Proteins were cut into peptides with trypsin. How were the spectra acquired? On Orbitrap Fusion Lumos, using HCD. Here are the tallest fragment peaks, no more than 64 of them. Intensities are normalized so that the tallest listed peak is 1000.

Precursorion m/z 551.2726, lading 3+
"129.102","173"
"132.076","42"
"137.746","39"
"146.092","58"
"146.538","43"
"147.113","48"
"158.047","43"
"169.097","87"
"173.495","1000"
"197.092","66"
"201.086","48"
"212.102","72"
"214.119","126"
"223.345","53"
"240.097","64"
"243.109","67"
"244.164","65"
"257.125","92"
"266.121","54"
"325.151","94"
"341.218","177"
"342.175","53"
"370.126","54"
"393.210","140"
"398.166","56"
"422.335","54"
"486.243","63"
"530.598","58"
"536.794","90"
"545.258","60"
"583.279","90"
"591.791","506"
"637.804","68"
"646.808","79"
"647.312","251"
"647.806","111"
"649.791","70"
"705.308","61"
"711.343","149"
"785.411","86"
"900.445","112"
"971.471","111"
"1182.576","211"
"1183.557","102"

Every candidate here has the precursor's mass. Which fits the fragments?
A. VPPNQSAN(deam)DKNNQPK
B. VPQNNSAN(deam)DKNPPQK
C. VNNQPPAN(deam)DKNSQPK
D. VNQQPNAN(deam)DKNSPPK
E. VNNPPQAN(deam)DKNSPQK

Choice D (VNQQPNAN(deam)DKNSPPK).

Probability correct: 98%
Fragment ions: 591.791 -> y11²⁺ | 647.312 -> y12-NH3²⁺ | 1182.576 -> y11 | 341.218 -> y3 | 129.102 -> y1-H2O | 711.343 -> y13-NH3²⁺ | 393.210 -> y7²⁺ | 214.119 -> b2 | 900.445 -> y8 | 971.471 -> y9 | 325.151 -> b3-NH3 | 257.125 -> internal-QQ | 583.279 -> y11-NH3²⁺ | 785.411 -> y7 | 646.808 -> y12-H2O²⁺ | 212.102 -> internal-PN | 243.109 -> internal-NQ | 197.092 -> b2-NH3 | 244.164 -> y2 | 486.243 -> y9²⁺ | 398.166 -> internal-PNAN(deam) | 342.175 -> b3 | 147.113 -> y1